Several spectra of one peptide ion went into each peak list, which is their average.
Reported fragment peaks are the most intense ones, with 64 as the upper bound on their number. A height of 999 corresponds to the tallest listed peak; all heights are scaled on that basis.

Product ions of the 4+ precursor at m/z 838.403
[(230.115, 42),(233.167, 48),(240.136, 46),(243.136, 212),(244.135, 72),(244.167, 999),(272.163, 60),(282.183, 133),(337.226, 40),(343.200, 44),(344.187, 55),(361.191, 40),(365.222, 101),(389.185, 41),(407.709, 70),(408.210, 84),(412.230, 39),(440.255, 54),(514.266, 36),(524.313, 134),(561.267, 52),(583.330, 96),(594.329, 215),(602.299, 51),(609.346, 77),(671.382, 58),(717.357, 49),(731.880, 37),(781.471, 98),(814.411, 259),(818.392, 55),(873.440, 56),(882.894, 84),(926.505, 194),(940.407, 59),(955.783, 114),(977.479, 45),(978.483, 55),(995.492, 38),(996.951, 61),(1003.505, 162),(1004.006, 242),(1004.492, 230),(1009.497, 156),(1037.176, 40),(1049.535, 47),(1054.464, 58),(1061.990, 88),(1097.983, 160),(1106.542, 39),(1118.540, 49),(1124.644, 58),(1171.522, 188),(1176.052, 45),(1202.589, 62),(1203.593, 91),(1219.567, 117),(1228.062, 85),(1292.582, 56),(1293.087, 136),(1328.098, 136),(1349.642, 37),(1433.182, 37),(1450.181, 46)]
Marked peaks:
mz,ion
244.17,y2
1049.54,y9
818.39,y14++
1004.49,y18++
1061.99,y19++
1118.54,y20++
1176.05,y21++
1219.57,y22++
1293.09,y23++
1349.64,y24++
243.14,b2
524.31,b5
412.23,y4-H2O
282.18,int. PIA
671.38,int. PIAELF
244.14,b2 isotope
Potential peptides:
1. IEPIAELFSDLDGSIDAREDDYEQKAADPK | 0.90
Elemental formula: C145H224N36O55
Calculated mass: 3349.5838 Da
Backbone bonds with an ion: 12 of 29
Protein: Iron uptake system component EfeO (efeO, P0AB24)
Protein positions: 183-212
Taxon: Escherichia coli

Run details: The analysed material came from Escherichia coli. Precursor fragmentation: HCD.